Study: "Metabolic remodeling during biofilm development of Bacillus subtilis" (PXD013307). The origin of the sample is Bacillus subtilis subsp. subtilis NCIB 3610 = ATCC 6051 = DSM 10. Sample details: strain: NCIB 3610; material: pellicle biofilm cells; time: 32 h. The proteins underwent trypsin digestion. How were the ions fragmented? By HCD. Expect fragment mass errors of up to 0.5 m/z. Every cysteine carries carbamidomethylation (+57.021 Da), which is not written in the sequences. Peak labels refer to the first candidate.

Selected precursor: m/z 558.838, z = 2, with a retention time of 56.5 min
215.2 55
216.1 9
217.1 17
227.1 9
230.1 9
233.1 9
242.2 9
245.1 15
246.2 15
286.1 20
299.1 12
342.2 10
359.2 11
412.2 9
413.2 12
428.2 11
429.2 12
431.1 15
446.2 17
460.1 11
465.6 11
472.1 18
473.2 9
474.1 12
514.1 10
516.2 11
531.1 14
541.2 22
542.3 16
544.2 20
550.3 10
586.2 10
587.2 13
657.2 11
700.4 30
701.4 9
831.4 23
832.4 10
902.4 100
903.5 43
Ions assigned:
246.2 y2 +VK
359.2 y3 +L
587.2 y5 +DL
700.4 y6 +I
831.4 y7 +M
902.4 y8 +A
215.2 b2 +TI
286.1 b3 +A
342.2 y3-NH3
701.4 y6 iso1
832.4 y7 iso1
903.5 y8 iso1
Best hit: TIAMIDLLVK (prob. 99%)
PTMs: none
Chemical formula: C51H93N11O14S
Calculated monoisotopic mass: 1115.6624 Da
Bond coverage: 6 of 9
Protein match: Tyrosine--tRNA ligase 2 (tyrS2, P25151)
Order taken from the database: T1-I2, D6-L7, V9-K10